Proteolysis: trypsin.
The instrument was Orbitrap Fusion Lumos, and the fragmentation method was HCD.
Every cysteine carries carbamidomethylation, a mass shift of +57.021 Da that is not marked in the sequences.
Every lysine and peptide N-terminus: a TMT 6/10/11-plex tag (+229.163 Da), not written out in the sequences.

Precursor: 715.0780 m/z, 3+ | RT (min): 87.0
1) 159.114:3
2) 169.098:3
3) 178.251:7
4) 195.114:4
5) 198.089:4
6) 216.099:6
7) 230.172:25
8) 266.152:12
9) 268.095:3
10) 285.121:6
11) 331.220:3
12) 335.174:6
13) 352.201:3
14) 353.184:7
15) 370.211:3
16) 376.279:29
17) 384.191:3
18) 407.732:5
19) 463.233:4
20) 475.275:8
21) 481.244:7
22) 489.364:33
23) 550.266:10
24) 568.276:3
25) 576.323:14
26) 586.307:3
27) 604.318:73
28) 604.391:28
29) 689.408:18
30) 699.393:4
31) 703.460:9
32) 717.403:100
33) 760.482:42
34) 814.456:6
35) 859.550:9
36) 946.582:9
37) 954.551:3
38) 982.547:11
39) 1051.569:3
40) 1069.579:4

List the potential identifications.
TGSELPPASQSVGVDLK
Conf.: high, 99%
Other contenders: -

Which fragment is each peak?
169.098 [internal PA], 195.114 [internal PP], 198.089 [internal SQ-H2O], 216.099 [internal SQ], 230.172 [whole tag], 266.152 [internal PPA], 331.220 [b1], 353.184 [internal PPAS], 376.279 [y1], 384.191 [internal PASQ], 475.275 [b3], 481.244 [internal PPASQ], 489.364 [y2], 568.276 [internal PPASQS], 576.323 [a4], 586.307 [b4-H2O], 604.318 [b4], 604.391 [y3], 689.408 [a5], 699.393 [b5-H2O], 703.460 [y4], 717.403 [b5], 760.482 [y5], 814.456 [b6], 859.550 [y6], 946.582 [y7], 954.551 [a8], 982.547 [b8], 1051.569 [b9-H2O], 1069.579 [b9]

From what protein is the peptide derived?
S-layer domain protein (Dhaf_0491, B8FU09), residues 248 to 264.

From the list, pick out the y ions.
y1, y2, y3, y4, y5, y6 and y7.